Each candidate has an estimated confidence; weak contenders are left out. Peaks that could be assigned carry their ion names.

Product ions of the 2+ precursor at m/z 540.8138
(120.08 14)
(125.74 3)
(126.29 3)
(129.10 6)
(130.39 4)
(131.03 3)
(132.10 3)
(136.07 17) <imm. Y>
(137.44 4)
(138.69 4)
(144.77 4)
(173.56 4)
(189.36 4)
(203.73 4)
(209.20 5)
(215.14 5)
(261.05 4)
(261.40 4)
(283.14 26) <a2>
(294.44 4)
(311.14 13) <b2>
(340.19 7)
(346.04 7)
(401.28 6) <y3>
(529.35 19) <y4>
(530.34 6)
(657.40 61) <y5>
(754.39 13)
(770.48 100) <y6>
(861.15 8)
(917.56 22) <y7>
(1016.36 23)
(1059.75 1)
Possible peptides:
1. YFIQQLLR (0.99)
Modifications: none
Molecular formula: C52H81N13O12
Calculated monoisotopic mass: 1079.6128 Da
Error: +0.3 ppm
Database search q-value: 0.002
Termini: one end was not made by the enzyme
Order not shown by the fragments: L6-R8

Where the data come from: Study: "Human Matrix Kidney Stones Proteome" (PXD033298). Taxon: Homo sapiens. Conditions of this sample: material: kidney matrix stone; clinical group: nephrolithiasis; extract: guanidine HCl/EDTA protein extract, tryptic digest. Proteins were proteolysed with trypsin. The peptides were measured on Orbitrap Fusion.